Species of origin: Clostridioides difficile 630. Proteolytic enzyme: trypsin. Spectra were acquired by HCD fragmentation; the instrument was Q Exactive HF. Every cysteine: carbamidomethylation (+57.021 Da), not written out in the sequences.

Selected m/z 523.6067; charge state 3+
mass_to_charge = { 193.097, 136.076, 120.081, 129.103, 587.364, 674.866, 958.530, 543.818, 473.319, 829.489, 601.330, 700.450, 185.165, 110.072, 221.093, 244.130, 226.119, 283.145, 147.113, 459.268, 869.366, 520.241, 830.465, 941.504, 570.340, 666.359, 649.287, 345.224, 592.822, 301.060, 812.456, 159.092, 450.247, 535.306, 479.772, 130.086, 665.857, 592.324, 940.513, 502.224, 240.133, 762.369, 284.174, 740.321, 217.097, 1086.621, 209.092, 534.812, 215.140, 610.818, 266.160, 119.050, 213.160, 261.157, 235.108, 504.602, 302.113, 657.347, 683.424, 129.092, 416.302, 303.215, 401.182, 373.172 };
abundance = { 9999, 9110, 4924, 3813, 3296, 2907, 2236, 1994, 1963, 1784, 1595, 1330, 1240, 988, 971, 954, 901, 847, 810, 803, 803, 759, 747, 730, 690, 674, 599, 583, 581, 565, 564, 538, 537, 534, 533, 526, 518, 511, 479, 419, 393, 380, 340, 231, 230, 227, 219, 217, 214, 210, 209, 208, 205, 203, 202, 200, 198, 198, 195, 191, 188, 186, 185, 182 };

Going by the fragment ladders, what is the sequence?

The 3+ precursor at m/z 523.6067 corresponds to a neutral mass of 1567.798 Da.

y-ion series, C-terminus onward, starting at 19.018 (water plus a proton):
y1 147.113: +128.095 = K
y2 303.215: +156.102 = R
y3 416.302: +113.087 = L/I
y4 473.319: +57.017 = G
y5 587.364: +114.045 = N
y6 700.450: +113.086 = L/I
y7 829.489: +129.039 = E
y8 958.530: +129.041 = E
y9 1086.621: +128.091 = K
Whole peptide (MH+) minus the last y ion: 482.18 = a gap, not read here

Here is the b series, read from the N-terminus and starting from a proton (1.007):
b2 221.093: +220.086 = tentatively G + Y, order unknown
b(n) 740.321: +519.228 = a gap, not read here
b(n) 869.366: +129.045 = E

Across the two ladders, b 221.093 to the complement of y 1086.621: 262.10 = tentatively D + F, or M + M, order unknown

These singly charged ions give only part of the sequence: <220.086><262.10>KEELNGLRK. Each L may be isoleucine.

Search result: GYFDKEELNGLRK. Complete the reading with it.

GY weighs 220.085, for the gap of 220.086.
FD weighs 262.095, for the gap of 262.10.
The whole peptide comes to 1567.799 Da, against 1567.798 measured.

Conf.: firm
Peak assignments: 120.08 is Imm-F; 129.10 is y1-H2O; 130.09 is y1-NH3; 136.08 is Imm-Y; 147.11 is y1; 193.10 is a2; 221.09 is b2; 244.13 is int. DK; 303.22 is y2; 373.17 is int. DKE; 416.30 is y3; 450.25 is y11^3; 473.32 is y4; 479.77 is y8^2; 504.60 is y12^3; 520.24 is int. FDKE; 534.81 is y9-H2O^2; 535.31 is y9-NH3^2; 543.82 is y9^2; 570.34 is y5-NH3; 587.36 is y5; 592.32 is y10-H2O^2; 592.82 is y10-NH3^2; 601.33 is y10^2; 665.86 is y11-H2O^2; 666.36 is y11-NH3^2; 674.87 is y11^2; 683.42 is y6-NH3; 700.45 is y6; 740.32 is b6; 812.46 is y7-NH3; 829.49 is y7; 869.37 is b7; 940.51 is y8-H2O; 941.50 is y8-NH3; 958.53 is y8; 1086.62 is y9